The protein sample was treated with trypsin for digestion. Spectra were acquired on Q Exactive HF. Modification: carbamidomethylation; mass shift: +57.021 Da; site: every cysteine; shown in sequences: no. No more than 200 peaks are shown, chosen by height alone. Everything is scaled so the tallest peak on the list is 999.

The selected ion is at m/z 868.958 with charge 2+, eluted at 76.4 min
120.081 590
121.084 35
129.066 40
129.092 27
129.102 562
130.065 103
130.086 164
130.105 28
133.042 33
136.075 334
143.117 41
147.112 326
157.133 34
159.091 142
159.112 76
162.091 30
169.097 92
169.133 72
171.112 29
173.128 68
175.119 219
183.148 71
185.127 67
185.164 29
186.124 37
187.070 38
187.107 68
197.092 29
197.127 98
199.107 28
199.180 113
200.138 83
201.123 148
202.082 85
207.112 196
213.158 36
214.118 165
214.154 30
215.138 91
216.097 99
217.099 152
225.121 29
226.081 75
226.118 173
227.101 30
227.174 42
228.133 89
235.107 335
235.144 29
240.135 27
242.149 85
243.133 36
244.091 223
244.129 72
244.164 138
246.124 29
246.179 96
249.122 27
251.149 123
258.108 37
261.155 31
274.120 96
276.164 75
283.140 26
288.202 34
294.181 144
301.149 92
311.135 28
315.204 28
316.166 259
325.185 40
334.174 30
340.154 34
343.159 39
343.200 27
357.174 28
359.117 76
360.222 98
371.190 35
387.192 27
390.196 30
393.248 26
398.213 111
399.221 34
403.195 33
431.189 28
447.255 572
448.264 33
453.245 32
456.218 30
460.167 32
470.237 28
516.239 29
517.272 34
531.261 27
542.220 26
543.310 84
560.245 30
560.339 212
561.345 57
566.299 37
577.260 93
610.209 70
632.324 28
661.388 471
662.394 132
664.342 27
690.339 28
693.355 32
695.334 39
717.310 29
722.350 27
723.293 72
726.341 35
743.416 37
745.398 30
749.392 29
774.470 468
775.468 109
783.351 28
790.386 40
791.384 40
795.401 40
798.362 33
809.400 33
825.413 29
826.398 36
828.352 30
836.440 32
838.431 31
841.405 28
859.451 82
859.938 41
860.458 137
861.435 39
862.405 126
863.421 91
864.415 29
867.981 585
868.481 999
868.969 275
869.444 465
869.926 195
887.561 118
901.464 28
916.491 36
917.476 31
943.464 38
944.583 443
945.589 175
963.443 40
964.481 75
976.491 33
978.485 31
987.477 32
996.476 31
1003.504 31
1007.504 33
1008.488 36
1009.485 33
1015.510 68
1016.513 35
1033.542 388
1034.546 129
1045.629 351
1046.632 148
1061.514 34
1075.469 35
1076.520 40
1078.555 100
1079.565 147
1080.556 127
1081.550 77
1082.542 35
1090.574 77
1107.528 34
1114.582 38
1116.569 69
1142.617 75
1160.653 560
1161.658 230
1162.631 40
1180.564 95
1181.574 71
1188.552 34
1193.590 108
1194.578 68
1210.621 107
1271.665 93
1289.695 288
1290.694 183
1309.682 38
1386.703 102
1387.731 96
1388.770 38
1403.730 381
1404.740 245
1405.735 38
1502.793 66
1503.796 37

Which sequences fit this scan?
FSVNEDTGLLTISNVK
Confidence in the match: 99%

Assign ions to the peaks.
120.081 → imm F
121.084 → imm F 13C
129.102 → y1-18
130.086 → y1-17
130.105 → y1-18 13C
143.117 → GL-28 internal
147.112 → y1
159.112 → SV-28 internal
169.097 → SV-18 internal
171.112 → GL internal
173.128 → IS-28 internal
186.124 → VN-28 internal
187.107 → SV internal
197.127 → LT-18 internal
199.180 → LL-28 internal
201.123 → IS internal
202.082 → SN internal
207.112 → a2
214.118 → VN internal
215.138 → LT internal
216.097 → NE-28 internal
217.099 → b2-18
226.081 → NE-18 internal
227.174 → LL internal
235.107 → b2
244.091 → NE internal
246.179 → y2
283.140 → SVN-18 internal
301.149 → SVN internal
316.166 → b3-18
334.174 → b3
343.159 → VNE internal
343.200 → y3-17
359.117 → NED internal
360.222 → y3
431.189 → b4-17
447.255 → y4
460.167 → NEDT internal
543.310 → y5-17
560.339 → y5
561.345 → y5 13C
577.260 → b5
661.388 → y6
662.394 → y6 13C
693.355 → y13-18^2+
774.470 → y7
775.468 → y7 13C
859.938 → prec-18^2+
887.561 → y8
944.583 → y9
945.589 → y9 13C
963.443 → b9
1045.629 → y10
1046.632 → y10 13C
1076.520 → b10
1160.653 → y11
1161.658 → y11 13C
1271.665 → y12-18
1289.695 → y12
1290.694 → y12 13C
1386.703 → y13-17
1403.730 → y13
1404.740 → y13 13C
1405.735 → y13 13C2
1502.793 → y14
1503.796 → y14 13C

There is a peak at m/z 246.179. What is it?
The identity of the m/z 246.179 peak is y2: the last 2 residues (VK), charge 1+.